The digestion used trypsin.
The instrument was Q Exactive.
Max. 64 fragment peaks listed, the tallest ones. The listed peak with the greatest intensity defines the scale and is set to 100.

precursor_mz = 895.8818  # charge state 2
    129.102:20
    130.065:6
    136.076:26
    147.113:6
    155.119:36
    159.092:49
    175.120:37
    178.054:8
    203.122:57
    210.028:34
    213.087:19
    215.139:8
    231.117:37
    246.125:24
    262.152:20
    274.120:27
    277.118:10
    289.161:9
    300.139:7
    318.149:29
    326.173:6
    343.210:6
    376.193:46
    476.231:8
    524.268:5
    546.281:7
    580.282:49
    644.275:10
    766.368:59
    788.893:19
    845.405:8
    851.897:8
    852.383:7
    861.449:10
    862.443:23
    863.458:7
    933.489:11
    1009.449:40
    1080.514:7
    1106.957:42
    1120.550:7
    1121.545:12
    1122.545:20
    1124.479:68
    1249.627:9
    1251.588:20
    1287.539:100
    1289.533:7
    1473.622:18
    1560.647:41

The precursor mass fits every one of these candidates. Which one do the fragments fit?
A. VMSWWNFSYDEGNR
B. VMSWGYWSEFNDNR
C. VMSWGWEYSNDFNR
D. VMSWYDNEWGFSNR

D

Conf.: 99%
Peak identities:
mz,ion
136.076,imm. Y
159.092,imm. W
175.120,y1+
203.122,a2+
231.117,b2+
246.125,int. SW-CO
274.120,int. SW
289.161,y2+
300.139,b3-H2O+
318.149,b3+
376.193,y3+
580.282,y5+
644.275,y10++
766.368,y6+
1009.449,y8+
1124.479,y9+
1287.539,y10+
1473.622,y11+
1560.647,y12+